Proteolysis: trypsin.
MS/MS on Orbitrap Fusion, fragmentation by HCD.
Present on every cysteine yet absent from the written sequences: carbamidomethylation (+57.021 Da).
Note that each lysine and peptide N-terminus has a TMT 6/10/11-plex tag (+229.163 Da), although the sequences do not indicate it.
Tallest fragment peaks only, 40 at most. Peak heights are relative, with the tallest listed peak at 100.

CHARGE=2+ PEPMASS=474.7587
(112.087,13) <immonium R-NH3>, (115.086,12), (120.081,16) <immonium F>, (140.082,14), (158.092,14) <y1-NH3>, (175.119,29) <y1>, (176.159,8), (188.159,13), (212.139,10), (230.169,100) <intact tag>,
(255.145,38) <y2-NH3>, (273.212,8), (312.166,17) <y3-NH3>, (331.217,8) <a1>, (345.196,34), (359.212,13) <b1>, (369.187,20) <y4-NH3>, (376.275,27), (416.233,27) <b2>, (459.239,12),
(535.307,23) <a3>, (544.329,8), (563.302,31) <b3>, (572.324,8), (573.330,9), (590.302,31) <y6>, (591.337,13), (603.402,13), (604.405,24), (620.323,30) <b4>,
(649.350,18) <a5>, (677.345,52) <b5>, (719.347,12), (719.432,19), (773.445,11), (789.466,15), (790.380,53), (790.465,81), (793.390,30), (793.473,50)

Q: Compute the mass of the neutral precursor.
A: That works out to 947.503 Da: (m/z − 1.00728) × 2.

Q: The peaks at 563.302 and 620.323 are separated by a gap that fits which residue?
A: Gap: 57.021 | Match: glycine (G) | Residue mass: 57.021

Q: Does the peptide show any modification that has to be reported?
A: No, none to report.

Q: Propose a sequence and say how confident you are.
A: {"EGFGGPR": "99%"}